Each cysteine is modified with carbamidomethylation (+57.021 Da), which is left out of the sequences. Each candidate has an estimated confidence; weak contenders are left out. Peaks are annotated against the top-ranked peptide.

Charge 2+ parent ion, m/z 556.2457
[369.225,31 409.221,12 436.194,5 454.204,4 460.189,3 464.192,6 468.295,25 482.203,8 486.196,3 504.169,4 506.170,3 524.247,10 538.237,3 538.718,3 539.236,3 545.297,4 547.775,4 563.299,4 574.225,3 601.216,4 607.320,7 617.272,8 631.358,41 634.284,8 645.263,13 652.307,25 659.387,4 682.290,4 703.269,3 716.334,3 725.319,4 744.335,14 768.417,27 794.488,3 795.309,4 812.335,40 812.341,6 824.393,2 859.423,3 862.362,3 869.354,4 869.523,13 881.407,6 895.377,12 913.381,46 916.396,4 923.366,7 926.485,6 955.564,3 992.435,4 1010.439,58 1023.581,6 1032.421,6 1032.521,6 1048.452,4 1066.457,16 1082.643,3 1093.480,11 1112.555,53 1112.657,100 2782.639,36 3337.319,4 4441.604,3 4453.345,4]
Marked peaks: y8 at 1010.439, y7 at 913.381, y6 at 812.335, y5 at 652.307, y7-H2O at 895.377, y3 at 409.221, y4 at 524.247, y6-NH3 at 795.309, y8-H2O at 992.435, b4 at 460.189, b6 at 703.269
Ranked matches:
1. TPTCQDYAR, probability 99%
Calculated mass: 1110.4764 Da
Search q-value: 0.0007
Precursor neutral mass: 1110.477 Da
Order taken from the database: Y7-R9

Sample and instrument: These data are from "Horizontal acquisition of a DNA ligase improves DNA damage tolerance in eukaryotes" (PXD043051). The sample was taken from Adineta vaga. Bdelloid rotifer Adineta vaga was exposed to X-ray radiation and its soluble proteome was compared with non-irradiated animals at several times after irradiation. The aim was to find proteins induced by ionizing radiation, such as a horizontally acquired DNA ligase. Conditions of this sample: material: whole animal soluble protein extract. Digestion: trypsin. Spectra from timsTOF Pro.